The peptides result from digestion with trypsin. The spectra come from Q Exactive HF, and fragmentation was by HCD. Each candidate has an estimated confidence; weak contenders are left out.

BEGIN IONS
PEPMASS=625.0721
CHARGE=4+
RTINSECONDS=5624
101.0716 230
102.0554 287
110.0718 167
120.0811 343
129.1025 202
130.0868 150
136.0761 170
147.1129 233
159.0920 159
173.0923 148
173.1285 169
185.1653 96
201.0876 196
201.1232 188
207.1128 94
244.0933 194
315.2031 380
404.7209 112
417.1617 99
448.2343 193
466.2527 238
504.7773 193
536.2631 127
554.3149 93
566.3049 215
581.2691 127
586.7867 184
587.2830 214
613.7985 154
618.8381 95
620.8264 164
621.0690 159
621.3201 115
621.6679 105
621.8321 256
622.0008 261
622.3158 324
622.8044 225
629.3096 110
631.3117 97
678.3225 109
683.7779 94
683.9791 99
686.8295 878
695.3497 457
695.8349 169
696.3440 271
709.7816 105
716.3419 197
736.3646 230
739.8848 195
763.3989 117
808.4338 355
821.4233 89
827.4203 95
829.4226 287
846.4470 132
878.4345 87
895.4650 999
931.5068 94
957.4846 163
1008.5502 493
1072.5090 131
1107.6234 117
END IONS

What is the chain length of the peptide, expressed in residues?
Length: 22 residues.

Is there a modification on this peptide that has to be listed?
Nope.

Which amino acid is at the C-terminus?
That is lysine (K).

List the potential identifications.
1. QDVFRSLQDTAEVLSLENHPAK, 0.99

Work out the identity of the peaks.
y1 147.11 | y3 315.20 | y5 566.30 | y6 695.35 | y7 808.43 | y7 2+ 404.72 | y8 895.47 | y8 2+ 448.23 | y9 1008.55 | y9 2+ 504.78 | y10 1107.62 | y10 2+ 554.31 | y11 2+ 618.84 | b2 244.09 | b7 846.45 | b11 2+ 631.31 | b12 2+ 695.83 | y1-H2O 129.10 | y1-NH3 130.09 | y2-NH3 201.12 | y6-NH3 678.32 | y8-NH3 878.43 | b5-NH3 629.31 | b6-NH3 716.34 | b7-NH3 829.42 | b8-NH3 957.48 | b9-NH3 1072.51 | b9-H2O 2+ 536.26 | b10-H2O 2+ 586.79 | b10-NH3 2+ 587.28 | b11-H2O 2+ 622.32 | b11-NH3 2+ 622.80 | b12-H2O 2+ 686.83 | b13-H2O 2+ 736.36 | a1 101.07 | int TA 173.09 | int AE 201.09 | int DTAE 417.16 | E immonium 102.06 | H immonium 110.07 | F immonium 120.08

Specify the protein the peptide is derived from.
Microtubule-actin cross-linking factor 1, isoforms 1/2/3/4 (Macf1, Q9QXZ0), residues 733 to 754.

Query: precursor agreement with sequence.
theoretical_mz=625.0725; error=-0.6 ppm.